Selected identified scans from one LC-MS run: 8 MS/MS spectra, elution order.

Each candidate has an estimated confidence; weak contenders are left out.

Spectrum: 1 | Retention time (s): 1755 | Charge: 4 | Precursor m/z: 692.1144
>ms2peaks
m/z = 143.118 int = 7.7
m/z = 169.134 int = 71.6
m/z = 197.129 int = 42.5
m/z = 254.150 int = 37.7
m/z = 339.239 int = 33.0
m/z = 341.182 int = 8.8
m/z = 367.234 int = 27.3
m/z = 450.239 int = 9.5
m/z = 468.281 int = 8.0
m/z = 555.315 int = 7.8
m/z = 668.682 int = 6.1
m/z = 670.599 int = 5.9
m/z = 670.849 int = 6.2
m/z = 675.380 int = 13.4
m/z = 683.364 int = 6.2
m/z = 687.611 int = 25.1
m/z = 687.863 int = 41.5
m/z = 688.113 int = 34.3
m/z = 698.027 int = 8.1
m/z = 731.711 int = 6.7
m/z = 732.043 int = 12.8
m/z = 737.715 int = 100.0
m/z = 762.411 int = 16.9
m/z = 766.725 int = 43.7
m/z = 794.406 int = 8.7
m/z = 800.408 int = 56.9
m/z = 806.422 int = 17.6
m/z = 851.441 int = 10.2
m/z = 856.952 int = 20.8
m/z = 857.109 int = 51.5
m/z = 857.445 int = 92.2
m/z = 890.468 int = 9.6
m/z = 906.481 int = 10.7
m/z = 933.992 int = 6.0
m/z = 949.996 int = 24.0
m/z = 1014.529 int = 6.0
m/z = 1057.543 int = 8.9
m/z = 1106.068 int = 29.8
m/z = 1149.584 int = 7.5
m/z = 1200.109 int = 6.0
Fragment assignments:
y6	675.38
y7	762.41
y8 2+	450.24
y14 2+	806.42
y15 2+	856.95
y16 2+	906.48
y17 2+	950.00
y19 2+	1057.54
y20 2+	1106.07
y20 3+	737.72
y21 2+	1149.58
y21 3+	766.73
y22 2+	1200.11
y22 3+	800.41
y24 3+	857.11
b2	197.13
b3	254.15
b4	367.23
b5	468.28
b6	555.32
b18 2+	933.99
b19 3+	668.68
a2	169.13
a4	339.24
precursor-H2O 4+	687.61
precursor-NH3 4+	687.86
precursor-NH3 4+ M+1	688.11
y24 3+ M+1	857.45
Peptide: PVGITSPSQSVTPRPSFQHSSQVVSR (almost certain, 99%)

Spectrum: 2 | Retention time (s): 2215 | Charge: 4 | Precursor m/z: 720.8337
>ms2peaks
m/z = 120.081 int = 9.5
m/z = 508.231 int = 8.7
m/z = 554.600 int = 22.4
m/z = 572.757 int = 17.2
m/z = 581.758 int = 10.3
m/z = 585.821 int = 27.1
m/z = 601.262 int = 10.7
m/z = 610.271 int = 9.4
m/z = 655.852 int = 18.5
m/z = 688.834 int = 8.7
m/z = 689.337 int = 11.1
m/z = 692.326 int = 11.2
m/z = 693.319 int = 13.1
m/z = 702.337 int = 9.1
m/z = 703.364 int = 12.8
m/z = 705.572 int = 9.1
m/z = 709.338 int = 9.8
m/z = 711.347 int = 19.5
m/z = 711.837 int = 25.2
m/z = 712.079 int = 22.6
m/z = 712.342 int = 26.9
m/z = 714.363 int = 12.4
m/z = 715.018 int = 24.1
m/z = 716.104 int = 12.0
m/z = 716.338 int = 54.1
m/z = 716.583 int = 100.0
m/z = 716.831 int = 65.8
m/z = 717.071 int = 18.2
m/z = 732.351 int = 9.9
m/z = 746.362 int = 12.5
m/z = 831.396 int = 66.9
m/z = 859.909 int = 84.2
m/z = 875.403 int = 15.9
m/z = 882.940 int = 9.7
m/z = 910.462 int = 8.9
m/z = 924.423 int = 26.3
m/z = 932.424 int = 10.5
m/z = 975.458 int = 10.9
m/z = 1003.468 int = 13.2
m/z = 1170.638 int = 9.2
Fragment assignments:
y10 2+	688.83
y11 2+	732.35
y13 2+	831.40
y13 3+	554.60
y14 2+	859.91
y15 2+	924.42
y17 2+	1003.47
b7	746.36
b8	875.40
b9	932.42
b11 2+	581.76
b12 2+	610.27
b10-H2O 2+	508.23
b11-H2O 2+	572.76
b12-H2O 2+	601.26
precursor-H2O 4+	716.34
precursor-NH3 4+	716.58
imm(F)	120.08
y10 2+ M+1	689.34
precursor-NH3 4+ M+1	716.83
Peptide: GNRDVGFEGTEGPTSTRPEWVWSC(+57.02)R (highly likely, 90%)

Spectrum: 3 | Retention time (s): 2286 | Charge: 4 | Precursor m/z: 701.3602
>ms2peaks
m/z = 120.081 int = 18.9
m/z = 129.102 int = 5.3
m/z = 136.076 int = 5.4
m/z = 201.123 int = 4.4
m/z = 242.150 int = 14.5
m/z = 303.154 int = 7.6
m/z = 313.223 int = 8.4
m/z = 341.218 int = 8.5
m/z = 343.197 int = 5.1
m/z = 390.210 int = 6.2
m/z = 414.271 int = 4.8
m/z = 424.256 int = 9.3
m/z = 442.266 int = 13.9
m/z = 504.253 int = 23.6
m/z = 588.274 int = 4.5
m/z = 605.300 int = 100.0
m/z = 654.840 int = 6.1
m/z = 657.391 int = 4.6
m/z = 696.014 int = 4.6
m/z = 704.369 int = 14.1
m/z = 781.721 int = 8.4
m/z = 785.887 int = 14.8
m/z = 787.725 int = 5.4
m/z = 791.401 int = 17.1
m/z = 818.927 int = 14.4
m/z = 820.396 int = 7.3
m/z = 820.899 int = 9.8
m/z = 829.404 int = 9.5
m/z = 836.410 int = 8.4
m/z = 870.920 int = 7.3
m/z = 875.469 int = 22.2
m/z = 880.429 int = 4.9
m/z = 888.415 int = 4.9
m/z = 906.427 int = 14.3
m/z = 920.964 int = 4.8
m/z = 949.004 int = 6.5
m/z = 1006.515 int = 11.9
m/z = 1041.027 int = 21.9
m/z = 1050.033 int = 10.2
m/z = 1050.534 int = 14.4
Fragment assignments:
y3	390.21
y4	504.25
y5	605.30
y5 2+	303.15
y6	704.37
y7	791.40
y8	906.43
y21 3+	787.73
b3	242.15
b4	341.22
b5	442.27
b16 2+	818.93
b17 2+	875.47
b18 2+	949.00
b19 2+	1006.52
b20 2+	1050.03
y5-NH3	588.27
y8-H2O	888.42
b5-H2O	424.26
b20-H2O 2+	1041.03
a4	313.22
a5	414.27
int(VT)	201.12
imm(F)	120.08
b20 2+ M+1	1050.53
Peptide: AGLVTPPPKNPHNPTDLFDSVTNNTR (highly likely, 90%)

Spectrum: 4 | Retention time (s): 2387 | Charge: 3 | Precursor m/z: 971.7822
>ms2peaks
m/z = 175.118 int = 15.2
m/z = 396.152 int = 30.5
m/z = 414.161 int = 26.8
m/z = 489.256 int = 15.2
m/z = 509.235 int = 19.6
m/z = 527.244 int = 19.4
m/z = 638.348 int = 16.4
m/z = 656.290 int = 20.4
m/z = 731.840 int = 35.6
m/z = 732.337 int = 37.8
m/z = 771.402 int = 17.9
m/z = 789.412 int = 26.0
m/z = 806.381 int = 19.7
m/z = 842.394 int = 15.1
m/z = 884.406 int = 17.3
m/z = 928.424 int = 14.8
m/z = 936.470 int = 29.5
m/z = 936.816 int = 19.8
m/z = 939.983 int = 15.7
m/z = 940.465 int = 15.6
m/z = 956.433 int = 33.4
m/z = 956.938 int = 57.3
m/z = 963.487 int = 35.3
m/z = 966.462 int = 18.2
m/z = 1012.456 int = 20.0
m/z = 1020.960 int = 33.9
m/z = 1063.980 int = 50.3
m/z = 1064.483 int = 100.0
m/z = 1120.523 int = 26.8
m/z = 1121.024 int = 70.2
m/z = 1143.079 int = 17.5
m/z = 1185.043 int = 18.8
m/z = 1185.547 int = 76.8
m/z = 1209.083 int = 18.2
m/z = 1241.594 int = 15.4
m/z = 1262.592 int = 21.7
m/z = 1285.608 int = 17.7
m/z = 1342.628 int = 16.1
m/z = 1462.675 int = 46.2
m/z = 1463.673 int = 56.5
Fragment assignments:
y1	175.12
y3	489.26
y11	1462.68
y11 2+	731.84
y14 2+	884.41
y16 2+	956.43
y18 2+	1063.98
y19 2+	1120.52
y20 2+	1185.04
y21 2+	1241.59
b4-H2O	414.16
b5-H2O	527.24
b6-H2O	656.29
b12-H2O	1185.55
y11 2+ M+1	732.34
y16 2+ M+1	956.94
y18 2+ M+1	1064.48
y19 2+ M+1	1121.02
y11 M+1	1463.67
Peptide: ETNSLELSQGSGTFPSGYYYKDQWR (highly likely, 90%)

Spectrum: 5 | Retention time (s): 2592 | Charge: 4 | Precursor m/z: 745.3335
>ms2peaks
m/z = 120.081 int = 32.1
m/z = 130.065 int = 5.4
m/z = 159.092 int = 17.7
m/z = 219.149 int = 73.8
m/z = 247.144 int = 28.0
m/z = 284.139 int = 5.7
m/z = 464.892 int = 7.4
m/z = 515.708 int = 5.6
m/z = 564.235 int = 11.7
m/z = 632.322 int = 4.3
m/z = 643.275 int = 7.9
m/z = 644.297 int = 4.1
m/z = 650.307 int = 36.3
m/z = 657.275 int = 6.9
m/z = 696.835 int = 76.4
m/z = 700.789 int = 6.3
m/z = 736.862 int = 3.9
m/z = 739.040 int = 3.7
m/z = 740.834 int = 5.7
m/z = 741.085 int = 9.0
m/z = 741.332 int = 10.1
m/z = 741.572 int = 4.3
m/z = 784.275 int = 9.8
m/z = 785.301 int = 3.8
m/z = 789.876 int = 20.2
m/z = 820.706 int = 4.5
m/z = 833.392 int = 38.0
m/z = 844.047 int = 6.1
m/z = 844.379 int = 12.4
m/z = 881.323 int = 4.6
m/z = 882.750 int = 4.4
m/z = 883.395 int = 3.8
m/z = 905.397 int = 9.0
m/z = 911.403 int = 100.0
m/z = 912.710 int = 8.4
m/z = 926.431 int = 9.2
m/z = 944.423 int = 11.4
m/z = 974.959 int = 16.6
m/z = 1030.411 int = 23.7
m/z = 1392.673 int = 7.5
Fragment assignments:
y6	632.32
y12	1392.67
y12 2+	696.84
y12 3+	464.89
y13 2+	789.88
y14 2+	833.39
y15 2+	926.43
y16 2+	974.96
y16 3+	650.31
y21 3+	844.05
y23 3+	911.40
y24 3+	944.42
b2	247.14
b9	1030.41
b9 2+	515.71
b10 2+	564.24
b11 2+	657.28
b12 2+	700.79
b21 3+	844.38
a2	219.15
precursor-H2O 4+	740.83
precursor-NH3 4+	741.09
int(PW)	284.14
imm(F)	120.08
imm(W)	159.09
precursor-NH3 4+ M+1	741.33
Peptide: FVSDAHDEEPWSWPEEYNKALEGDK (highly likely, 90%)

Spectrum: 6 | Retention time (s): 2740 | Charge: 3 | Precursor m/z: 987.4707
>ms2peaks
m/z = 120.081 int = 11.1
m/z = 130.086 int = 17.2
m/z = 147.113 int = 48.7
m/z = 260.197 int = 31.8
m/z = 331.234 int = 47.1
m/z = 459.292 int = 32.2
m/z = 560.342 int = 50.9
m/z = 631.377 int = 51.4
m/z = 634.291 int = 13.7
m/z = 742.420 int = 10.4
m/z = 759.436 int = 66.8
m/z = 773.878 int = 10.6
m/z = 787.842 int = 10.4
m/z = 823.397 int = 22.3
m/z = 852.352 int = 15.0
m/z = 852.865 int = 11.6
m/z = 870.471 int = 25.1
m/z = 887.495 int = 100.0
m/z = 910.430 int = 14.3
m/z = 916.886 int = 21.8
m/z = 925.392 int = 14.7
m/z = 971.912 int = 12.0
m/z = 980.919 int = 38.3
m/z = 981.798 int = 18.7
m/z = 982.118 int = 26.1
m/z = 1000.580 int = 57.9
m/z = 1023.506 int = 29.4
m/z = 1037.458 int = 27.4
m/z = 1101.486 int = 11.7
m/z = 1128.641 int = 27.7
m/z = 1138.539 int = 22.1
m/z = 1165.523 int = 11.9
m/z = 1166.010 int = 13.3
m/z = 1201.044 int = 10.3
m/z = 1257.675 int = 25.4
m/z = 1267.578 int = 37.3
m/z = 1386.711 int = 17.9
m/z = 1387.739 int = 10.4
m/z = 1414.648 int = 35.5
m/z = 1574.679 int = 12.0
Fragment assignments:
y1	147.11
y2	260.20
y3	331.23
y4	459.29
y5	560.34
y6	631.38
y7	759.44
y8	887.50
y9	1000.58
y10	1128.64
y11	1257.68
y12	1386.71
y13 2+	773.88
b7	823.40
b8	910.43
b9	1023.51
b10	1138.54
b11	1267.58
b11 2+	634.29
b12	1414.65
b13	1574.68
b13 2+	787.84
b15 2+	916.89
b16 2+	980.92
b17 2+	1037.46
b18 2+	1101.49
b19 2+	1165.52
b20 2+	1201.04
y1-NH3	130.09
y8-NH3	870.47
b16-H2O 2+	971.91
precursor-NH3 3+	981.80
imm(F)	120.08
Peptide: LDSSRTYSLDEFC(+57.02)EEQLQQATQALK (almost certain, 99%)

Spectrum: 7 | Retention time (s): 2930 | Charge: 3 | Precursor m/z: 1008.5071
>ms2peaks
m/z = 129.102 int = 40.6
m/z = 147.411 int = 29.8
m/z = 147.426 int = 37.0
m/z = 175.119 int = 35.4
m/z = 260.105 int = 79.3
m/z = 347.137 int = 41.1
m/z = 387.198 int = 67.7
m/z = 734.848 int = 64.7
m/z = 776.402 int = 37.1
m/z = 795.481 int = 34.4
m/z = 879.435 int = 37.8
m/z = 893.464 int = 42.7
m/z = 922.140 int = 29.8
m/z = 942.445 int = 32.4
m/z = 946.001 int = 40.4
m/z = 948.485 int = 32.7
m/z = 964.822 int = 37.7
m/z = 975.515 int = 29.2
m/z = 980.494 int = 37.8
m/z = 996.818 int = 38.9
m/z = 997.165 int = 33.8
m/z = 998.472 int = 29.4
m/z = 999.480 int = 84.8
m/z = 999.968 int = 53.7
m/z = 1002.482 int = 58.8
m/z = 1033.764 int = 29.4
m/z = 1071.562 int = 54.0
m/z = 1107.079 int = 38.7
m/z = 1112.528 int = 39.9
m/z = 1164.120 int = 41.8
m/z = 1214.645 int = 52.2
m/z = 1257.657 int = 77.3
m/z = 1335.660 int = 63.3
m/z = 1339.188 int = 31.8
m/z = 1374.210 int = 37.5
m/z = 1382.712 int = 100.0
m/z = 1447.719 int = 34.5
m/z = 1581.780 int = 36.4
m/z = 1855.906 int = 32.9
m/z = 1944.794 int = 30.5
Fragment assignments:
y1	175.12
y3	387.20
y11	1335.66
y16 2+	946.00
y18 2+	1071.56
y19 2+	1107.08
y22 2+	1257.66
y23 2+	1339.19
y24 2+	1382.71
y24 3+	922.14
y25 3+	964.82
b2	260.11
b3	347.14
y24-NH3 2+	1374.21
b16-H2O 2+	879.44
Peptide: MQSYSTIANHILNSKSISNWTFIPDR (highly likely, 90%)

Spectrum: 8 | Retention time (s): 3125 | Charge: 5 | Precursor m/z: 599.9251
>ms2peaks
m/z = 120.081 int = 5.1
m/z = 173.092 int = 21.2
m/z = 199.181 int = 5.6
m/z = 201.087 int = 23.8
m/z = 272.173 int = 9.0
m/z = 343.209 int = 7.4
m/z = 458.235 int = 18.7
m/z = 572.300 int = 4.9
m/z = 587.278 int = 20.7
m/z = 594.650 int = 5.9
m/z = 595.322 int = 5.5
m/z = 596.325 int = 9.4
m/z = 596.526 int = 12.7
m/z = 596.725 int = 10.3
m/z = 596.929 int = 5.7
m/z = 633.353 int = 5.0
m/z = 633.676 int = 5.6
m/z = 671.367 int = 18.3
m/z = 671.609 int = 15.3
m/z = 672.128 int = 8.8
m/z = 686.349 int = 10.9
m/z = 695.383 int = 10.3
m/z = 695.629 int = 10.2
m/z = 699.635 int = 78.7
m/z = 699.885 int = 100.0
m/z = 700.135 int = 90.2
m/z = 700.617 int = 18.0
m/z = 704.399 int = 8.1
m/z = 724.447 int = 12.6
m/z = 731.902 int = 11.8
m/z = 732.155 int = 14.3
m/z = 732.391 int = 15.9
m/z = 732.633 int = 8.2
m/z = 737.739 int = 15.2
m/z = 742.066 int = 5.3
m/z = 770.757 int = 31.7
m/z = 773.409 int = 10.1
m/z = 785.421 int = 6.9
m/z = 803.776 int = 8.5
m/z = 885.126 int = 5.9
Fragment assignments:
y2	272.17
y3	343.21
y4	458.24
y5	587.28
y6	686.35
y7	785.42
y15 3+	594.65
b2	201.09
b7	773.41
b19 3+	737.74
b20 3+	770.76
b21 3+	803.78
b23 3+	885.13
a2	173.09
precursor-H2O 5+	596.33
precursor-NH3 5+	596.53
precursor-NH3 5+ M+1	596.73
precursor-NH3 5+ M+2	596.93
Peptide: AELTRMANTLLHVPNLHWLVVEDAPR (highly likely, 90%)

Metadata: Sample details: run type: standard. Peptides were fragmented with HCD. No biological sample was used; the peptides were synthesised.